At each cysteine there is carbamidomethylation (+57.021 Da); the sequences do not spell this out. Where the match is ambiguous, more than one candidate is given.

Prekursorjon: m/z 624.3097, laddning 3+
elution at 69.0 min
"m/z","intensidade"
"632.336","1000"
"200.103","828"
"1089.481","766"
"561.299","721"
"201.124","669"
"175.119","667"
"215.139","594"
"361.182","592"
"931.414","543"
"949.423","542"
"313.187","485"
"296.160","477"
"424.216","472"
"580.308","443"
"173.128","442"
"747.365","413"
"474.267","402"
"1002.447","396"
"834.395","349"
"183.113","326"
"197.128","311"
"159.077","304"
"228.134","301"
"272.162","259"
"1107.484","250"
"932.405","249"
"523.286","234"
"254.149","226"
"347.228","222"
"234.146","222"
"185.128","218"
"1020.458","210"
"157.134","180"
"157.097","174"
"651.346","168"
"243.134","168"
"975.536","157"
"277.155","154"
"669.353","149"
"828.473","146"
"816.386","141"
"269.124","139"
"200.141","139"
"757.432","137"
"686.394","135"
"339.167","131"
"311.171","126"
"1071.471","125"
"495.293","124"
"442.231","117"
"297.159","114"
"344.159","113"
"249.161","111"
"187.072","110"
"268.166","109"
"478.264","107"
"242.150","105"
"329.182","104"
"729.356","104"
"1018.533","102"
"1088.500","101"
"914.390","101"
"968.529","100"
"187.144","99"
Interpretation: EIAQVGAISAN(-nh3)SDASIGER (prob. 75%)
Peak annotations: int. VG = 157.097, int. IA-CO = 157.134, int. SA = 159.077, int. IS-CO = 173.128, y1 = 175.119, int. IS-H2O = 183.113, int. IA = 185.128, int. DA = 187.072, int. AQ = 200.103, int. QV-CO = 200.141, int. IS = 201.124, a2 = 215.139, int. QV = 228.134, int. GAI = 242.150, b2 = 243.134, int. AIS-H2O = 254.149, int. AIS = 272.162, b3-H2O = 296.160, int. IAQ = 313.187, int. GAIS = 329.182, y3-NH3 = 344.159, y3 = 361.182, b4-H2O = 424.216, b4 = 442.231, y4 = 474.267, b5-H2O = 523.286, y5 = 561.299, b6-H2O = 580.308, y6 = 632.336, b7-H2O = 651.346, b7 = 669.353, y7-H2O = 729.356, y7 = 747.365, y8-H2O = 816.386, y8 = 834.395, y9-NH3 = 914.390, y9 = 931.414, y10 = 1002.447, y11-H2O = 1071.471, y11 = 1089.481

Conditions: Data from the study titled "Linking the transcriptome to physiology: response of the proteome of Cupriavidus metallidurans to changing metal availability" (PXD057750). The biological material was derived from Cupriavidus metallidurans CH34. Proteolytic enzyme: trypsin. The measurements used Orbitrap Exploris 480 as the mass spectrometer and HCD for fragmentation.